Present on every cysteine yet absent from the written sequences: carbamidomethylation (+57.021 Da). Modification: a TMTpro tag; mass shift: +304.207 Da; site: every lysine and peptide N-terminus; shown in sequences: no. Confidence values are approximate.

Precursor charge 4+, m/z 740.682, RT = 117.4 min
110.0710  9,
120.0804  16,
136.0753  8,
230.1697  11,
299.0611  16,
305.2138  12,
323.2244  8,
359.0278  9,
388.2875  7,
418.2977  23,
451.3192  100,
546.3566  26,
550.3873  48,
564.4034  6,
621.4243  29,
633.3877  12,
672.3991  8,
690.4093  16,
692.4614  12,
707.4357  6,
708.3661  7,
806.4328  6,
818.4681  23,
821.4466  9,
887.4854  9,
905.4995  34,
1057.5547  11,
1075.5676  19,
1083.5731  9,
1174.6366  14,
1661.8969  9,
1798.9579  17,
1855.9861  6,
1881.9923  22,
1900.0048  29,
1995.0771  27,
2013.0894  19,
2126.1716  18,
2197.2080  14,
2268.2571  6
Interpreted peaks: 110.0710 = immonium H | 305.2138 = tag ion | 418.2977 = b(1) | 451.3192 = y(1) | 546.3566 = b(2) | 550.3873 = y(2) | 621.4243 = y(3) | 633.3877 = b(3) | 672.3991 = b(4)-H2O | 690.4093 = b(4) | 692.4614 = y(4) | 818.4681 = b(5) | 887.4854 = b(6)-H2O | 905.4995 = b(6) | 1075.5676 = b(8)-H2O | 1174.6366 = b(9)-H2O | 1661.8969 = b(13) | 1798.9579 = b(14) | 1881.9923 = b(15)-H2O | 1900.0048 = b(15) | 1995.0771 = b(16)-H2O | 2013.0894 = b(16) | 2126.1716 = b(17) | 2197.2080 = b(18) | 2268.2571 = b(19)
Top candidate: IQSGQSSTVIENIHTIIAAAAVK
Confidence: 99%
Next best: none in contention
PTMs: only the fixed ones
Chemical formula: C118[13C]14H225N31[15N]4O40
Theoretical neutral mass: 2958.6999 Da
Share of listed intensity explained: 80%
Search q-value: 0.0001
From protein: Ubiquitin carboxyl-terminal hydrolase 24 (Usp24, B1AY13)
Species: Mus musculus
Order not fixed by the main ion series: S7-I13

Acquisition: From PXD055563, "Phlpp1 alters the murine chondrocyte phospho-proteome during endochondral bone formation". Species sampled: Mus musculus. Experimental condition: material: chondrocytes; extract: total protein (unenriched); fraction: 10. The protease here was trypsin. Data were collected on Orbitrap Fusion Lumos.